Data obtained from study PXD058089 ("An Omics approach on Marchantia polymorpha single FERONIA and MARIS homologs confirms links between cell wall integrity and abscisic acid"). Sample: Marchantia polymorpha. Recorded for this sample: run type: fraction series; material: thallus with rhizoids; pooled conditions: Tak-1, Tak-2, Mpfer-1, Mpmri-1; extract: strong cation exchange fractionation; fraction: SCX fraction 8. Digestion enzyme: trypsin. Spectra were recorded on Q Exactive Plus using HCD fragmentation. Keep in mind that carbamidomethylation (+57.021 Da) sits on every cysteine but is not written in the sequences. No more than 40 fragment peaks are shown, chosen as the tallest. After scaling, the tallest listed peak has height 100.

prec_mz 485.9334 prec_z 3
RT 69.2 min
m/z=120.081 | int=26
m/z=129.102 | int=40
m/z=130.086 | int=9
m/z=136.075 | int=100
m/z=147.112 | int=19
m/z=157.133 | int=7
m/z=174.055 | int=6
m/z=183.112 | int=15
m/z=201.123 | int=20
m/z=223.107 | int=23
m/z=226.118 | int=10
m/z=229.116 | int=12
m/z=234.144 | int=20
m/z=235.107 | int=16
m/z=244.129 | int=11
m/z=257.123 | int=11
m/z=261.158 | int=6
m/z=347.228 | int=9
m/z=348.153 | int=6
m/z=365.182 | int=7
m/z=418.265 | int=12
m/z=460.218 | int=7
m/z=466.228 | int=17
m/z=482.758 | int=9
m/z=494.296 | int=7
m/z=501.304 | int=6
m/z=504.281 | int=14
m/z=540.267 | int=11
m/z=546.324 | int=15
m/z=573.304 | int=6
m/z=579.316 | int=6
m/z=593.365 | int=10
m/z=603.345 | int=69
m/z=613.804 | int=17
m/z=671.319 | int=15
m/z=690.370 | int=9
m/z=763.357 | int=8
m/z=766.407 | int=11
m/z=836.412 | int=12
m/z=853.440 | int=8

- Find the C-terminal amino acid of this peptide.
  Lysine [K].

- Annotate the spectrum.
  - 120.081: imm F
- 129.102: y1-18
- 130.086: y1-17
- 136.075: imm Y
- 147.112: y1
- 201.123: y4-17(2+)
- 226.118: b2-18
- 234.144: y2
- 244.129: b2
- 257.123: int. GGAA
- 261.158: int. FL
- 347.228: y3
- 418.265: y4
- 504.281: b4
- 546.324: y6
- 603.345: b5
- 766.407: y8
- 836.412: b7-17
- 853.440: b7

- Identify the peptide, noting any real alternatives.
  DKFLVSYGGAALSK [high]

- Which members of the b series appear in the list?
  b2, b4, b5 and b7.

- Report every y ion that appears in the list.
  y1, y2, y3, y4, y6 and y8.